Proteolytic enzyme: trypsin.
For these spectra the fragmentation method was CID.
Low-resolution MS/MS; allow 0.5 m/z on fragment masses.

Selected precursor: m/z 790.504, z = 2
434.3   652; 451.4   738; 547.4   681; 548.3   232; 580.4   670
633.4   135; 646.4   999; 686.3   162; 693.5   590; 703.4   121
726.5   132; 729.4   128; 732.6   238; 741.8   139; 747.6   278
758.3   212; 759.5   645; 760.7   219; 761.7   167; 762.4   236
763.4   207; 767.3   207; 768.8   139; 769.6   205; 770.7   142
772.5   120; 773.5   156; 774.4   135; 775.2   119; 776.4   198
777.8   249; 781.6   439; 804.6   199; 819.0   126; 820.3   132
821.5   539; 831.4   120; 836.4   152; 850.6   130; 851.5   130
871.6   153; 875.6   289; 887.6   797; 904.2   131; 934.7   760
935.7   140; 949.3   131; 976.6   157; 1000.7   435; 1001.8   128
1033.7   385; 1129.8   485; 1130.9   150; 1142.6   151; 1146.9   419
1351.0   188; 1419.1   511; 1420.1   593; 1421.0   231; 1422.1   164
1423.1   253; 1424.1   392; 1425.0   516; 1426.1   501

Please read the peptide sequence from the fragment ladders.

With m/z 790.504 and charge 2+, the precursor has a neutral mass of 1578.993 Da.

From a start of water plus a proton (19.018), the y ions read from the C-terminal end:
y1 451.4: +432.4 = K(+304.21)
y2 580.4: +129.0 = E
y3 693.5: +113.1 = L/I
y4 821.5: +128.0 = Q
y5 934.7: +113.2 = L/I
y6 1033.7: +99.0 = V
y7 1146.9: +113.2 = L/I
Last y -> MH+ (whole peptide): 433.1 = E with the terminal +304.21

Reading from the N-terminal end, the b series starts at a proton (1.007):
b1 434.3: +433.3 = E with the terminal +304.21
b2 547.4: +113.1 = L/I
b3 646.4: +99.0 = V
b4 759.5: +113.1 = L/I
b5 887.6: +128.1 = Q
b6 1000.7: +113.1 = L/I
b7 1129.8: +129.1 = E
Last b ion to MH+ minus water: 432.2 = K(+304.21)

The matching peptide is (+304.21)-EIVLQLEK(+304.21); 1578.984 Da is its calculated mass. These steps cannot tell L from I.

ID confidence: firm
Interpreted peaks: y1 = 451.4, y2 = 580.4, y3 = 693.5, y4 = 821.5, y5 = 934.7, y6 = 1033.7, y7 = 1146.9, b1 = 434.3, b2 = 547.4, b3 = 646.4, b4 = 759.5, b5 = 887.6, b6 = 1000.7, b7 = 1129.8, p-H2O++ = 781.6, b2 isotope = 548.3, b4 isotope = 760.7, y5 isotope = 935.7, b6 isotope = 1001.8, b7 isotope = 1130.9